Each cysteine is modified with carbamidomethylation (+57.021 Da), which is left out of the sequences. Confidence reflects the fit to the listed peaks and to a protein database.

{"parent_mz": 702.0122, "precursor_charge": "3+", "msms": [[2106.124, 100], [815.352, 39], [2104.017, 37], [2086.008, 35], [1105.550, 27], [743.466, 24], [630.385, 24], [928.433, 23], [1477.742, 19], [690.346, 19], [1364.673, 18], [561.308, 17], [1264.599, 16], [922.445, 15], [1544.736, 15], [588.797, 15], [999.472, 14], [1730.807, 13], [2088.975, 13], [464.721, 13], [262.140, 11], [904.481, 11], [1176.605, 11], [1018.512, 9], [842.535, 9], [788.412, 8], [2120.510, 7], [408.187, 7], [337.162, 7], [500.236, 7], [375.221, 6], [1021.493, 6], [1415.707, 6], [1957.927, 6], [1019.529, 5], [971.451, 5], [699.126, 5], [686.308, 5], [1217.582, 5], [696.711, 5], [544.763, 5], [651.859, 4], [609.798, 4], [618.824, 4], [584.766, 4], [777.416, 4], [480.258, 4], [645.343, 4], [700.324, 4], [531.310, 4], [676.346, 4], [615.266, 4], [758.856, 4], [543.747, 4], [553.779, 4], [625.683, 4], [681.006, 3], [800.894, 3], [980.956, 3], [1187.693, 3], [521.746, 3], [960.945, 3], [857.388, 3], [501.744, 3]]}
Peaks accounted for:
262.140: y2
337.162: b3
375.221: y3
408.187: b7^2
464.721: b8^2
500.236: b9^2
543.747: b10^2
544.763: y8-NH3^2
561.308: y4
588.797: y9^2
615.266: b5
645.343: y10^2
686.308: b6
690.346: y5
815.352: b7
904.481: y6
928.433: b8
999.472: b9
1018.512: y7
1105.550: y8
1176.605: y9
1957.927: b16
2104.017: prec
Peptide: HQAFMAELASNK[hydroxyisobutyryl]EWLDK [0.90]
Precursor error: +2.5 ppm | Intensity explained: 41% | Cleavages seen: 13 of 16 | Measured neutral mass: 2103.015 Da | Order taken from the database: H1-A3, F4-M5

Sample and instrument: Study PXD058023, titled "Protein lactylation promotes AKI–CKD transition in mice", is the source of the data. Source species: Mus musculus. Sample details: material: kidney. The peptides result from digestion with trypsin. Measured on timsTOF Pro. These are deconvoluted peaks, so an ion of higher charge, the precursor included, can appear at its 1+ m/z.